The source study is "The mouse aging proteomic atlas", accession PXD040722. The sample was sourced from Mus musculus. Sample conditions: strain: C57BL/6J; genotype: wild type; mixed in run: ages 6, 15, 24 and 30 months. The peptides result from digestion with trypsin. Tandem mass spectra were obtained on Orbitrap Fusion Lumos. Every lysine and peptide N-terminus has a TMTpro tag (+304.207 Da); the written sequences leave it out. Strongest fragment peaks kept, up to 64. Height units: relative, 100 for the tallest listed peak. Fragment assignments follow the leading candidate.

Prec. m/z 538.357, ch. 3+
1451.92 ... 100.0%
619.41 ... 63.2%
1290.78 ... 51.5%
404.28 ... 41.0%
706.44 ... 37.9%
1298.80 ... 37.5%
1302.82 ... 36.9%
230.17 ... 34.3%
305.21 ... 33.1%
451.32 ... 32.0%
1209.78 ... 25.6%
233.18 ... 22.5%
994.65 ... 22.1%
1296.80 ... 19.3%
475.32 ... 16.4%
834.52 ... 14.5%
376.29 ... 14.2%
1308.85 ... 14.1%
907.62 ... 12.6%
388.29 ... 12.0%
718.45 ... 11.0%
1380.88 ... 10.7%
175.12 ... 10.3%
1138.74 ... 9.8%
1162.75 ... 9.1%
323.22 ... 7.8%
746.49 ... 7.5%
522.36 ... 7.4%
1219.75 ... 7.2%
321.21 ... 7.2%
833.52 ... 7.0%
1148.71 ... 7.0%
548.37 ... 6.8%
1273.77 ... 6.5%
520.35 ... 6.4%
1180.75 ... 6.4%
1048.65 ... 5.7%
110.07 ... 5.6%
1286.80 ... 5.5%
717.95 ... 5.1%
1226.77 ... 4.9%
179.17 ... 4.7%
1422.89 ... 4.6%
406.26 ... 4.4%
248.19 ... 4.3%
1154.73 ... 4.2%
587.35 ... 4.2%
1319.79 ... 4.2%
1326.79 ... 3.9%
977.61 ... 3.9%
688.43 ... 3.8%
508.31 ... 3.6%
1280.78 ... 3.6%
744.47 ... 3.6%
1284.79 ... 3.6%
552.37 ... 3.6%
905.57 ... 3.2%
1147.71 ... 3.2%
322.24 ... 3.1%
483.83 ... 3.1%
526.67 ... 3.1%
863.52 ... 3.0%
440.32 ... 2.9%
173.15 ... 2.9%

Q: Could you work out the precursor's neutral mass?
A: It is 1612.049 Da, since (m/z − 1.00728) × 3 gives that value.

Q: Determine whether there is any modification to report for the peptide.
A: No modifications to list.

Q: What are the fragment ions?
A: 451.32 y1 | 522.36 y2 | 619.41 y3 | 706.44 y4 | 1138.74 y5 | 1209.78 y6 | 404.28 b1 | 475.32 b2 | 907.62 b3 | 994.65 b4 | 1162.75 b6 | 688.43 y4-H2O | 376.29 a1 | 305.21 whole tag

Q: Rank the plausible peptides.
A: VAKSPAK
Confidence in the match: 0.99
Close rivals: n/a